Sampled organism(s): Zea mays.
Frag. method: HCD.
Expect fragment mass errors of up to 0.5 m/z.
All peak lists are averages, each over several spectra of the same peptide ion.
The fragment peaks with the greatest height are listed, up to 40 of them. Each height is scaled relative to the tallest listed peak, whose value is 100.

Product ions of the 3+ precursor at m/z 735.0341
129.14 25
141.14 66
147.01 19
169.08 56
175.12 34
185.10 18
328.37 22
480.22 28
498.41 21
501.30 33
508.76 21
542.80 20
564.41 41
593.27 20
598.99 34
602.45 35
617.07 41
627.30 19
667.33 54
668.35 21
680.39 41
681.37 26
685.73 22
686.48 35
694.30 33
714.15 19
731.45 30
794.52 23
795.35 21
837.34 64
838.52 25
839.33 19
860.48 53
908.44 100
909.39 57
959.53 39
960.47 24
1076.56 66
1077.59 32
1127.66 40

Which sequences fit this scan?
1. [+42.0106]-ATGEEHVAAPAPAVEETPEKK (confidence 0.99)

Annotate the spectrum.
| m/z | ion |
|---|---|
| 908.44 | b9+ |
| 1076.56 | b11+ |
| 837.34 | b8+ or y16++ |
| 909.39 | b9+ M+1 |
| 667.33 | b6+ |
| 860.48 | y7+ |
| 564.41 | y10++ |
| 1127.66 | y10+ |
| 959.53 | y8+ |
| 602.45 | y5+ |
| 686.48 | b20+++ |
| 501.30 | y4+ |
| 1077.59 | b11+ M+1 |
| 731.45 | y6+ |
| 480.22 | y14+++ or y8++ |
| 129.14 | y1-H2O+ |
| 960.47 | y8+ M+1 |
| 668.35 | b6+ M+1 |
| 147.01 | y1+ |

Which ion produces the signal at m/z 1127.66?
That's y10+ at m/z 1127.66, in other words the last 10 residues (PAVEETPEKK), charge 1+.

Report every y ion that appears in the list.
y1, y4, y5, y6, y7, y8 and y10.

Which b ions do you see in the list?
b6, b9, b11 and b20.

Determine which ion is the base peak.
m/z: 908.44 | Ion: b9+ | Description: the first 9 residues (ATGEEHVAA), charge 1+